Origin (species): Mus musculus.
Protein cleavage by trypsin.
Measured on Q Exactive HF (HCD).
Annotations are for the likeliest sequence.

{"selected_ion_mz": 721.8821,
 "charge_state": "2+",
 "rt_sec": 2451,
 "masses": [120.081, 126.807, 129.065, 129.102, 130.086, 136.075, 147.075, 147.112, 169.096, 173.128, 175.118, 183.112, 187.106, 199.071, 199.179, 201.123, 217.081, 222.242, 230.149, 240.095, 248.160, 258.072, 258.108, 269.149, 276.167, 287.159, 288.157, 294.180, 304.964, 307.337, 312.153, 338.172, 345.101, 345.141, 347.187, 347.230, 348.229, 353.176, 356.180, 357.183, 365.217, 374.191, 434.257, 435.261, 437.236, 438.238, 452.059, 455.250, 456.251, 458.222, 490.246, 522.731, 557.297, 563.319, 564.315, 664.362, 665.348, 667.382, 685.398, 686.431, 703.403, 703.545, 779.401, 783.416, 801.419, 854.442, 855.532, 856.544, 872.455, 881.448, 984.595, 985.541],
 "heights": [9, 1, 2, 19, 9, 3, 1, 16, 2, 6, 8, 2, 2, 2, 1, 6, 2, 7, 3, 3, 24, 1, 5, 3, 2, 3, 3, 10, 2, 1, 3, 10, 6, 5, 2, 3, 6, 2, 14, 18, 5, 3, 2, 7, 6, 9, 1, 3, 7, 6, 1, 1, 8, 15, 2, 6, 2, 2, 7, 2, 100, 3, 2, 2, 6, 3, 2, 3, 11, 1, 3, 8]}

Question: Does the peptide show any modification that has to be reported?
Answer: No, none to report.

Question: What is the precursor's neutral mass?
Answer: A neutral mass of 1441.750 Da follows from (m/z − 1.00728) × 2.

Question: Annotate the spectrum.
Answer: 129.102 is y1-H2O | 147.112 is y1 | 563.319 is y5 | 872.455 is y8 | 294.180 is y2 | 120.081 is immonium F | 130.086 is y1-NH3 | 557.297 is y10^2 | 985.541 is y9 | 801.419 is y7 | 458.222 is b4 | 173.128 is a2 | 201.123 is b2 | 664.362 is y6 | 365.217 is y3 | 345.141 is internal SEQ | 312.153 is b3-H2O | 854.442 is y8-H2O | 665.348 is y12^2 | 779.401 is b7 | 183.112 is b2-H2O | 276.167 is y2-H2O | 783.416 is y7-H2O

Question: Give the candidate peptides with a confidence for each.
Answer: LSEQLAHTPTAFK
Estimated confidence: 0.99
Other possibilities: nothing close

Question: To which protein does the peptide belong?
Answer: Phosphatidylinositol 4-kinase beta (Pi4kb, Q8BKC8), residues 510 to 522.

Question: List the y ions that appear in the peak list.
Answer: y1, y2, y3, y5, y6, y7, y8, y9, y10 and y12.

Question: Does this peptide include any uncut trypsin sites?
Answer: There are none.

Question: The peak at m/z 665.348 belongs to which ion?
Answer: What appears at m/z 665.348 is y12^2, namely the last 12 residues (SEQLAHTPTAFK), charge 2+.